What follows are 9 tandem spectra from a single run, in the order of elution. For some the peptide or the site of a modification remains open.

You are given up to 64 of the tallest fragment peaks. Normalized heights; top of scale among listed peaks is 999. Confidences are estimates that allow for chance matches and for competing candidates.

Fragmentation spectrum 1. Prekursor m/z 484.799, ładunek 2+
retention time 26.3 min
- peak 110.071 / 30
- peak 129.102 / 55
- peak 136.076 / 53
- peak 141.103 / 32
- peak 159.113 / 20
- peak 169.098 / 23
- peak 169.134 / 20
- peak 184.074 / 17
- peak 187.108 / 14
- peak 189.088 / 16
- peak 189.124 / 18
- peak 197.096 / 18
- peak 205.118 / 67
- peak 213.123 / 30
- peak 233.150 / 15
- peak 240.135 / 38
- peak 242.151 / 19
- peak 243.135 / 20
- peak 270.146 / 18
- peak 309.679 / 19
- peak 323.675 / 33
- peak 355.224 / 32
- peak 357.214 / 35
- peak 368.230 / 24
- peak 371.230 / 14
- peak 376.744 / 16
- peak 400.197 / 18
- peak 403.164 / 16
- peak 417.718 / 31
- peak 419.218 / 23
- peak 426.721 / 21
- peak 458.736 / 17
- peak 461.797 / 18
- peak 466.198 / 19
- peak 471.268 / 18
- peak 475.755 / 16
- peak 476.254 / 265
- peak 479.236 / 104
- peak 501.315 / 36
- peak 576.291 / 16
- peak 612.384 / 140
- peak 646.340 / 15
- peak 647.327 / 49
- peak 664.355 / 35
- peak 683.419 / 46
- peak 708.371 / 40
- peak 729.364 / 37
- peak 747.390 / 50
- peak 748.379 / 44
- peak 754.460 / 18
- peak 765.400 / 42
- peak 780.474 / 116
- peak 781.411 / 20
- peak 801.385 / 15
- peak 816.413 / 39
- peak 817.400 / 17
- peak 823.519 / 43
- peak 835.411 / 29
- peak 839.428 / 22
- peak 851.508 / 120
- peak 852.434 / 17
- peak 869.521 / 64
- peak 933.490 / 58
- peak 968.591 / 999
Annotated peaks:
ion	m/z
y2 +AV	189.124
y4 +PA	357.214
b5	612.384
b6(2+) +P	355.224
b7 +A	780.474
b8 +A	851.508
y3-H2O	242.151
a8	823.519
parent	968.591
Putative peptide: REVVKPAAV
Estimated confidence: 60%

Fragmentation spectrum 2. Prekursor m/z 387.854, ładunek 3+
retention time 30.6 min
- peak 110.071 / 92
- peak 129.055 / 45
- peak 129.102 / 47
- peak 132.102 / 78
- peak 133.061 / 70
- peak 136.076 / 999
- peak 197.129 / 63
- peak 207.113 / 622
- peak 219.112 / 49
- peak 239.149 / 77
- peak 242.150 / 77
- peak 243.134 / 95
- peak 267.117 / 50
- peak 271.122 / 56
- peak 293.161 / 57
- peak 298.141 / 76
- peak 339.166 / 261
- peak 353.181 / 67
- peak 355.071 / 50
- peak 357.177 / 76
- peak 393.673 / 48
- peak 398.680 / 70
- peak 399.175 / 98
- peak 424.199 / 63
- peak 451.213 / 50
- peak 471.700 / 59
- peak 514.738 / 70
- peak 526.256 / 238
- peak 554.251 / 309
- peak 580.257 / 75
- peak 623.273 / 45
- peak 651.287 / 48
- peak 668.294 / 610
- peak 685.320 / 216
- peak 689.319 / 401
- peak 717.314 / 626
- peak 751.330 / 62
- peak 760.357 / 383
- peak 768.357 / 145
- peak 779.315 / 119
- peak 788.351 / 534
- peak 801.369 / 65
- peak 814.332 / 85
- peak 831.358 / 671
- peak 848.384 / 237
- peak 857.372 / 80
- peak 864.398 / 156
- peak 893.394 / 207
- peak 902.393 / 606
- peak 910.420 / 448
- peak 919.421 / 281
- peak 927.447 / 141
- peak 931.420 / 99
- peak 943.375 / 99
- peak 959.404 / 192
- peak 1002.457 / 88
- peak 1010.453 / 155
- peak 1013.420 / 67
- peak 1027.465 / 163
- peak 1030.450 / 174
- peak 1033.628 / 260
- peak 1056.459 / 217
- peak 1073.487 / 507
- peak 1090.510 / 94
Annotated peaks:
ion	m/z
y1 +L	132.102
y7	927.447
y8 +Y	1090.510
b5	651.287
b6 +H	788.351
b7 +N	902.393
b8 +Q	1030.450
y2-H2O	242.150
y2-NH3	243.134
y3-NH3	357.177
y5-NH3	623.273
y7-NH3	910.420
y8-NH3	1073.487
b8-NH3	1013.420
a2	207.113
a6	760.357
a8	1002.457
internal-YMR	451.213
internal-MREH	554.251
internal-YMRE	580.257
imm. H	110.071
imm. Y	136.076
Putative peptide: AYMREHNQL
Estimated confidence: 99%
Intensity explained: 45% | Residues whose order the peaks leave open: M3-E5

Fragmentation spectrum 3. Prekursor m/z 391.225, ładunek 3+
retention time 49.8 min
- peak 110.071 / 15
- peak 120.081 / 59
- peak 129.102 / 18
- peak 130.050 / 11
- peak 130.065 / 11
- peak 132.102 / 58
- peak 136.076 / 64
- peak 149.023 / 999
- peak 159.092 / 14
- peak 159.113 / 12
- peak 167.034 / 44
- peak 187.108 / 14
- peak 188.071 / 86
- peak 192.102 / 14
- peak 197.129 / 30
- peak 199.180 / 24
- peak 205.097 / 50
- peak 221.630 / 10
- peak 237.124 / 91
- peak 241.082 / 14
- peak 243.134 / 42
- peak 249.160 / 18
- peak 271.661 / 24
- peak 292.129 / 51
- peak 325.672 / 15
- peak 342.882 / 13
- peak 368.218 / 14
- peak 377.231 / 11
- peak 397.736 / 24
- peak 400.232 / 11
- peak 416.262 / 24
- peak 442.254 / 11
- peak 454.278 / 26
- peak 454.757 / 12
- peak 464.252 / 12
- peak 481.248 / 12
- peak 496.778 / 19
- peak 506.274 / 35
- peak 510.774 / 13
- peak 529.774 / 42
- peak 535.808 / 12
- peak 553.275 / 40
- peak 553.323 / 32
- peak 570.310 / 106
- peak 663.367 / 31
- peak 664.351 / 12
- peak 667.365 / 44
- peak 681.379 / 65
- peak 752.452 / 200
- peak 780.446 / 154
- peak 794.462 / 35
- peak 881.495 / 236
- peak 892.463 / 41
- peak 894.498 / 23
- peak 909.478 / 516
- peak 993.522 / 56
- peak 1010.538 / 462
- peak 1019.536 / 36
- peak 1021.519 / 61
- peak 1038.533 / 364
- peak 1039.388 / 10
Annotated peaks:
ion	m/z
y1 +I	132.102
y3 +QR	416.262
y4 +H	553.323
y5 +Q	681.379
y6 +I	794.462
y6(2+)	397.736
y7(2+) +L	454.278
y8(2+) +Y	535.808
y5-NH3	664.351
a2	237.124
imm. H	110.071
imm. Y	136.076
Putative peptide: TYLIQHQRI
Estimated confidence: 90%
Intensity explained: 10% | Residues whose order the peaks leave open: Q7-R8
Likely interfering peptide: RERQPLEEL (3+, m/z 390.55): b3 442.254, b4 570.310, b5 667.365, b6 780.446, b8 1038.533

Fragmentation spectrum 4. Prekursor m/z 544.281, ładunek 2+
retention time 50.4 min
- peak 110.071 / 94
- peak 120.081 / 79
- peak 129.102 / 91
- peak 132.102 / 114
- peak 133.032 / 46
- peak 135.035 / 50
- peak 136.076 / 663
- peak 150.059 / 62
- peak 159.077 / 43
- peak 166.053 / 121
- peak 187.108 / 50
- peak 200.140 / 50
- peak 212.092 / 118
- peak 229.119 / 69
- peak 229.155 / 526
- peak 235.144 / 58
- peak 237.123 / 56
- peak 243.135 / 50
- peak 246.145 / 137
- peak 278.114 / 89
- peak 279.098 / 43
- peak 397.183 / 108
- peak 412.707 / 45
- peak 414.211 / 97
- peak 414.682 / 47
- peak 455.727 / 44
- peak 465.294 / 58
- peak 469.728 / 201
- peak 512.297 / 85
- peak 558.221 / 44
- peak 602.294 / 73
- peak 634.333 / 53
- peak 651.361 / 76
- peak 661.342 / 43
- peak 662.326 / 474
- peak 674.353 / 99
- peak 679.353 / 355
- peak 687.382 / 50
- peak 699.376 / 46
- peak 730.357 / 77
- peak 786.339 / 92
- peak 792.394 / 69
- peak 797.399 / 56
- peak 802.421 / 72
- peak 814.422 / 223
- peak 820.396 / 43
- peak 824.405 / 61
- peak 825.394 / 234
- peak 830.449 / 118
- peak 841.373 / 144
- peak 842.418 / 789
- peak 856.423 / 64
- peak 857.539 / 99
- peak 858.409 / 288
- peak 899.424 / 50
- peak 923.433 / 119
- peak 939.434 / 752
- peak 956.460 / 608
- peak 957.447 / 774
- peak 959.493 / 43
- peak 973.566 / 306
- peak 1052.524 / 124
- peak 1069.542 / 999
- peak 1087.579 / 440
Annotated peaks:
ion	m/z
y1 +L	132.102
y2 +N	246.145
y6	674.353
y7 +R	830.449
y8 +E	959.493
b3 +QER	414.211
b6 +PPA	679.353
b7 +Y	842.418
b8 +N	956.460
y2-NH3	229.119
b3-NH3	397.183
b6-H2O	661.342
b6-NH3	662.326
b7-H2O	824.405
b7-NH3	825.394
b7-H2O(2+)	412.707
b8-NH3	939.434
b8-H2O(2+)	469.728
a6	651.361
a7	814.422
internal-YN	278.114
imm. Y	136.076
Putative peptide: QERPPAYNL
Estimated confidence: 99%
Intensity explained: 48% | Residues whose order the peaks leave open: P4-A6

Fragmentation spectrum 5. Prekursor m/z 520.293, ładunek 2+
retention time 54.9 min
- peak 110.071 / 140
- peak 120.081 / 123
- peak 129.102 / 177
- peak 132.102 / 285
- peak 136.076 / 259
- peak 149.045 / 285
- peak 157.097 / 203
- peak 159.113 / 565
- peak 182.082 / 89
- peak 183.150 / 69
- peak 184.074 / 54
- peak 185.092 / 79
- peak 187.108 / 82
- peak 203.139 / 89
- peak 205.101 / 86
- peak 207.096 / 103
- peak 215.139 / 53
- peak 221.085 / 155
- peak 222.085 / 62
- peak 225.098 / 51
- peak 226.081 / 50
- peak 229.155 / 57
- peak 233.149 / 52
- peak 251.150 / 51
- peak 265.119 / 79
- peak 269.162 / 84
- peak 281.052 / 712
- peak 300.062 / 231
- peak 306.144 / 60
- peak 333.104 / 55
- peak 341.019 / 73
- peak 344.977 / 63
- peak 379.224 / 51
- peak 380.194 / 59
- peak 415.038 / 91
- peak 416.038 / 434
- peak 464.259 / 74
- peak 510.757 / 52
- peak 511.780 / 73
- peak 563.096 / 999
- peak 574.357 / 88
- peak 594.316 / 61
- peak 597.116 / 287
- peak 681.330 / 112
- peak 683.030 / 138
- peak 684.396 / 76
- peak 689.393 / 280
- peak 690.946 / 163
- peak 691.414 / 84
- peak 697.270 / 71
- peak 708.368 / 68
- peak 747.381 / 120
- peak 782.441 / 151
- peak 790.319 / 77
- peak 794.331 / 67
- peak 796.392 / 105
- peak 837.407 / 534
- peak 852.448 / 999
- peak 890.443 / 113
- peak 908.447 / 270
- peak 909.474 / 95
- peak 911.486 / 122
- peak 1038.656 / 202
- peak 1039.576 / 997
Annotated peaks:
ion	m/z
y1 +L	132.102
y2 +H	269.162
y7	782.441
y8 +E	911.486
b6	684.396
y2-H2O	251.150
parent-NH3(2+)	511.780
parent	1039.576
imm. H	110.071
Putative peptide: KELEAISHL
Estimated confidence: 90%
Intensity explained: 17% | Residues whose order the peaks leave open: L3-I6

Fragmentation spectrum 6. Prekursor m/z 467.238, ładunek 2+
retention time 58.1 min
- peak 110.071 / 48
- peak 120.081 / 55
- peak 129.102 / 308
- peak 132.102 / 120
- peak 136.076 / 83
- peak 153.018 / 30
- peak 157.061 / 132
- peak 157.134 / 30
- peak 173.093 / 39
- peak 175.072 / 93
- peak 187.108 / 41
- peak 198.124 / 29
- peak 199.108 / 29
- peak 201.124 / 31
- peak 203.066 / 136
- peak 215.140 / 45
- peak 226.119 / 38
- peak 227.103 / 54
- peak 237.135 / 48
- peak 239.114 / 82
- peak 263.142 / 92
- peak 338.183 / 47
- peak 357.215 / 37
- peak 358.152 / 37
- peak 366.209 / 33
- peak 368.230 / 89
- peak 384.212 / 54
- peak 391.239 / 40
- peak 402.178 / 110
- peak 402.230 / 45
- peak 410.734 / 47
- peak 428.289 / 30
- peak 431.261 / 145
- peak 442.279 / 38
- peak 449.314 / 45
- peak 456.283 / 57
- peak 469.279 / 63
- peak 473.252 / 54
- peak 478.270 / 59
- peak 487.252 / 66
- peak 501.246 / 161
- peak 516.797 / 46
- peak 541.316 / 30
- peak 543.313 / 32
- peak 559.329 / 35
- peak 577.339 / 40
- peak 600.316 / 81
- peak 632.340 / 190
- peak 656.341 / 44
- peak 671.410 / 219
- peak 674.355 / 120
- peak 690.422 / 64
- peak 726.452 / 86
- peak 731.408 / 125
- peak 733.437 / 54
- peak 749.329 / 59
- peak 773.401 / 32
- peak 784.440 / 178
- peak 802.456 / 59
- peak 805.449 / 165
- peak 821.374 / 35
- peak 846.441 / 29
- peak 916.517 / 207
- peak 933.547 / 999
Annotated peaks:
ion	m/z
y1 +L	132.102
y3 +HV	368.230
y4 +T	469.279
y5 +Y	632.340
y6 +V	731.408
y6(2+)	366.209
y7 +D	846.441
b2 +SD	203.066
a2	175.072
imm. H	110.071
imm. Y	136.076
Putative peptide: SDVYTHVL
Estimated confidence: 99%
Intensity explained: 18% | Residues whose order the peaks leave open: H6-V7
Likely interfering peptide: KDLVSKML (2+, m/z 467.28): y2 263.142, b3 357.215, y3 391.239, b4 456.283, y4 478.270, b5 543.313, y5 577.339, b6 671.410, y6 690.422, b7 802.456, y7 805.449

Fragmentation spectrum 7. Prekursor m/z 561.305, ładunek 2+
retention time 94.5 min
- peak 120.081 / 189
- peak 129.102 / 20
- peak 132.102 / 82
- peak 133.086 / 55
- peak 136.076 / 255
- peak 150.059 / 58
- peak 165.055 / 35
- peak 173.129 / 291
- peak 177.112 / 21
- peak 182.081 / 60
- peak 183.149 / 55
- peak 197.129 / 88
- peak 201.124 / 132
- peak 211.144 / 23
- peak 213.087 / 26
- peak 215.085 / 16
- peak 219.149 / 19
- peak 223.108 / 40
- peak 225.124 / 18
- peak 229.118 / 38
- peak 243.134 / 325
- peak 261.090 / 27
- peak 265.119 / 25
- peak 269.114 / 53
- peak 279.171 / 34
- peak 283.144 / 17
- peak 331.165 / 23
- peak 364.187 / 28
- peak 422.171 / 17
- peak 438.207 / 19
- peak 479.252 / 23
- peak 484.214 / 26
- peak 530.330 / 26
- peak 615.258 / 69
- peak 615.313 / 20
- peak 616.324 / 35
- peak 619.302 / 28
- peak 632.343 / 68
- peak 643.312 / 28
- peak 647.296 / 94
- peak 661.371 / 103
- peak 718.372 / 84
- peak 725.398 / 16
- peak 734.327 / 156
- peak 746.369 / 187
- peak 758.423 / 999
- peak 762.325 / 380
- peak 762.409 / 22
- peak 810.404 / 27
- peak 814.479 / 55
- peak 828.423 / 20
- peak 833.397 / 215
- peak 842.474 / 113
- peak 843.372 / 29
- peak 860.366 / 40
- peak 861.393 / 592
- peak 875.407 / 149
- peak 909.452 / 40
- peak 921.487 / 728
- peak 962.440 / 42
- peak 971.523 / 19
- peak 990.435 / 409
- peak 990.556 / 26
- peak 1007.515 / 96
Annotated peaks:
ion	m/z
y1 +L	132.102
y4 +ERL	530.330
y5 +M	661.371
y6 +P	758.423
y7 +Y	921.487
b2 +TV	201.124
b3 +Y	364.187
a2	173.129
imm. Y	136.076
Putative peptide: TVYPMERLL
Estimated confidence: 99%
Intensity explained: 37% | Residues whose order the peaks leave open: T1-V2, E6-L8
Likely interfering peptide: DPDRMFVEL (2+, m/z 561.27): b2 213.087, b4 484.214, b5 615.258, b6 762.325, b7 861.393, y7 909.452, b8 990.435

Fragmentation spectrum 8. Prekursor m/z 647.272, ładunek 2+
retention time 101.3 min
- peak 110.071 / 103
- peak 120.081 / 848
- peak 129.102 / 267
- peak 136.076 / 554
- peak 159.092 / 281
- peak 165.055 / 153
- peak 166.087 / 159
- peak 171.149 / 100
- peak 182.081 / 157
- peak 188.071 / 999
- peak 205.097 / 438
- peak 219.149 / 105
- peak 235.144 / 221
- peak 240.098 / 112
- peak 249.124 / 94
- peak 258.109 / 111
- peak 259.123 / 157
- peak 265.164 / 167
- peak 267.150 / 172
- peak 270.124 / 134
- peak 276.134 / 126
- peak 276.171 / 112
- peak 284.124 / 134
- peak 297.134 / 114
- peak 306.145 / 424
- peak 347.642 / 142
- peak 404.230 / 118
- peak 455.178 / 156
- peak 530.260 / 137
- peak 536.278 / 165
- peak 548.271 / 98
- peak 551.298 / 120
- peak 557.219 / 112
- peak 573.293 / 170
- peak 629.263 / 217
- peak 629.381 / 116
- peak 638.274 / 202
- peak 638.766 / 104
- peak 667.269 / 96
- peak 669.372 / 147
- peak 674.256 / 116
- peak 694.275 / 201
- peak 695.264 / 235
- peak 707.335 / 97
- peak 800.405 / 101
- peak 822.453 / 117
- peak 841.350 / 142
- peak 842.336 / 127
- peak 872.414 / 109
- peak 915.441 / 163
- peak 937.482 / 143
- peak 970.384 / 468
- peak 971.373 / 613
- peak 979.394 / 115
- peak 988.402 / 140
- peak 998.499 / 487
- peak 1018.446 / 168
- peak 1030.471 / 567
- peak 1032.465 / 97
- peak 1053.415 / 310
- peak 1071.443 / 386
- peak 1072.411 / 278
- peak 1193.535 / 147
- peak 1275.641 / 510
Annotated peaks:
ion	m/z
y1 +W	205.097
y2 +T	306.145
y7	979.394
b7	988.402
b2-H2O	297.134
b4-H2O	557.219
b5-H2O	694.275
b5-NH3	695.264
b5-H2O(2+)	347.642
b6-H2O	841.350
b6-NH3	842.336
b7-H2O	970.384
b7-NH3	971.373
b8-H2O	1071.443
b8-NH3	1072.411
parent-H2O(2+)	638.274
parent-NH3(2+)	638.766
imm. H	110.071
imm. F	120.081
imm. W	159.092
Putative peptide: QWMEHFETW
Estimated confidence: 90%
Intensity explained: 39% | Residues whose order the peaks leave open: Q1-W2, M3-E7
Likely interfering peptide: QEVDASIFKAW (2+, m/z 647.33): b2 258.109, y2 276.134, y3 404.230, y4 551.298, y7 822.453, y8 937.482

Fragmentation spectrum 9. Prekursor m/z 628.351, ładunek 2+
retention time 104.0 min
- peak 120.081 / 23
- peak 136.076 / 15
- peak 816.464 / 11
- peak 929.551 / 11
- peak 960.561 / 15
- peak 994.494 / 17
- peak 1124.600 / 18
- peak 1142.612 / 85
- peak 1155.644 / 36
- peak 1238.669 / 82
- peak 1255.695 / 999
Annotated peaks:
ion	m/z
b8	1124.600
b7-NH3	994.494
parent	1255.695
imm. F	120.081
Putative peptide: RFQERFFLL
Estimated confidence: 60%

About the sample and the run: The specimen is from Homo sapiens. Conditions of this sample: material: primary tumor tissue (large intestine); clinical group: colorectal adenocarcinoma; extract: HLA class I peptides (W6/32 immunoprecipitation). Enzyme: none (no digestion step). MS used: Orbitrap Ascend.